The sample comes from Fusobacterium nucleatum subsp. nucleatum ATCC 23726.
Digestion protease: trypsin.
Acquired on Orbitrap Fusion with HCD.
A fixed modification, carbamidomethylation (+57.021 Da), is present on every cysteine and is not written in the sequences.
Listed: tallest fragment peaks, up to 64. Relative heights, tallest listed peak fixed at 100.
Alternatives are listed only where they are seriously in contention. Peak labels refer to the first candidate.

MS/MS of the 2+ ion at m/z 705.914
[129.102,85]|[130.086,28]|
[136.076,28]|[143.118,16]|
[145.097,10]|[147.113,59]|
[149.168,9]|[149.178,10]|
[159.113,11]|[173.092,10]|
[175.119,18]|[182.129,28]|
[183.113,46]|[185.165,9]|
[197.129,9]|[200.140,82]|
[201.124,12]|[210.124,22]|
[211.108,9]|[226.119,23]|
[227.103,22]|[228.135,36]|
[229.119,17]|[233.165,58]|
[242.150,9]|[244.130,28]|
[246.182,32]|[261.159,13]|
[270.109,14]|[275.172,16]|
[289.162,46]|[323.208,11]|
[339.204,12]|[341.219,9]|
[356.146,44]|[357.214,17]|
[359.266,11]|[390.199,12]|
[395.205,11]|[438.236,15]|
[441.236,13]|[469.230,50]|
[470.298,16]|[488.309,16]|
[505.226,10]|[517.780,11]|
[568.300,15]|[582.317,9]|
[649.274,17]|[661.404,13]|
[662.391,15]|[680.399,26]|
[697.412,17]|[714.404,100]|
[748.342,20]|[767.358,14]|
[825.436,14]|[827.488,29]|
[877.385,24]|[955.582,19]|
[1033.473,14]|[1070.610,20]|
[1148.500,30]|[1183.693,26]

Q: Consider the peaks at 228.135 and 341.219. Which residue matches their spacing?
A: The gap is 113.084, which matches leucine or isoleucine (L/I), residue mass 113.084.

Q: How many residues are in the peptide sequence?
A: 12 residues in total.

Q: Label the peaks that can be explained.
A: 147.11 y1, 246.18 y2, 359.27 y3, 488.31 y4, 714.40 y6, 827.49 y7, 955.58 y8, 1070.61 y9, 1183.69 y10, 228.14 b2, 341.22 b3, 129.10 y1-H2O, 130.09 y1-NH3, 470.30 y4-H2O, 210.12 b2-H2O, 211.11 b2-NH3, 323.21 b3-H2O, 438.24 b4-H2O, 680.40 b6-NH3, 517.78 b9-H2O++, 200.14 a2, 356.15 int. PEE, 357.21 int. LDK, 469.23 int. LPEE, 568.30 int. PEEIV

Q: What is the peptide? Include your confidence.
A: QVLDKLPEEIVK - confident, 99%
Apparently also in the isolation window: FLNGVEVNMDNR, charge 2, m/z 704.34; its peaks: 175.12 y1, 261.16 b2, 289.16 y2, 649.27 y5, 748.34 y6, 877.39 y7, 1033.47 y9